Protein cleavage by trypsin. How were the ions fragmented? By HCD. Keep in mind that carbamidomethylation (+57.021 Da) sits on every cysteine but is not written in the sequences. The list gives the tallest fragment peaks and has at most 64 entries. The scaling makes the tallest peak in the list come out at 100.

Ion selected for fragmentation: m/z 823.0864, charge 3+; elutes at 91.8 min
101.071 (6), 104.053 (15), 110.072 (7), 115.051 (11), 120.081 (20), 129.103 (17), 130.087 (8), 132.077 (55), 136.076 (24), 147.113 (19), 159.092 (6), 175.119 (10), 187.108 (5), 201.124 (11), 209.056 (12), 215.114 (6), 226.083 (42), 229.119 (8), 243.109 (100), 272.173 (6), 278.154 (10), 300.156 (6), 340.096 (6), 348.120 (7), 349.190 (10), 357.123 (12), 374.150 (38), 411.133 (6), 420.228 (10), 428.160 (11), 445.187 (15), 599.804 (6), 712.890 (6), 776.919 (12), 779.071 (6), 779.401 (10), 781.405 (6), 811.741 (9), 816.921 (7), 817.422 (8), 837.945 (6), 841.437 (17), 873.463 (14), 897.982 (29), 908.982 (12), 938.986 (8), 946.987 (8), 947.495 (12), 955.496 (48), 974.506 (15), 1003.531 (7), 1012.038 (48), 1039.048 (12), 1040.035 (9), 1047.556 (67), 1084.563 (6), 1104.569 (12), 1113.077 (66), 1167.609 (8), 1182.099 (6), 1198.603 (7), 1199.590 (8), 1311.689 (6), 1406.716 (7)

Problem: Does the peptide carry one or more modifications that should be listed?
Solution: Negative.

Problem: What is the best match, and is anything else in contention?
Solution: NQMALDLEQLLNHREELAAMK (high)

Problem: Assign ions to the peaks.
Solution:
immonium Q: 101.071
immonium M: 104.053
immonium H: 110.072
y1-H2O: 129.103
y1-NH3: 130.087
y1: 147.113
internal LD-CO: 201.124
a2: 215.114
b2-NH3: 226.083
internal LD: 229.119
b2: 243.109
y2: 278.154
internal ALD: 300.156
y3: 349.190
b3-NH3: 357.123
b3: 374.150
y4: 420.228
b4-NH3: 428.160
b4: 445.187
y10²⁺: 599.804
y12²⁺: 712.890
y13²⁺: 776.919
y14²⁺: 841.437
y15²⁺: 897.982
y16-NH3²⁺: 946.987
y8: 947.495
y16²⁺: 955.496
y17-NH3²⁺: 1003.531
y17²⁺: 1012.038
y18-NH3²⁺: 1039.048
y18²⁺: 1047.556
y9: 1084.563
y19-NH3²⁺: 1104.569
y19²⁺: 1113.077
y10: 1198.603
y11: 1311.689

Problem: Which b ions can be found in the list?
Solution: b2, b3 and b4.

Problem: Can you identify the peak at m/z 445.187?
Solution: m/z 445.187 is due to b4, that is, the first 4 residues (NQMA), charge 1+.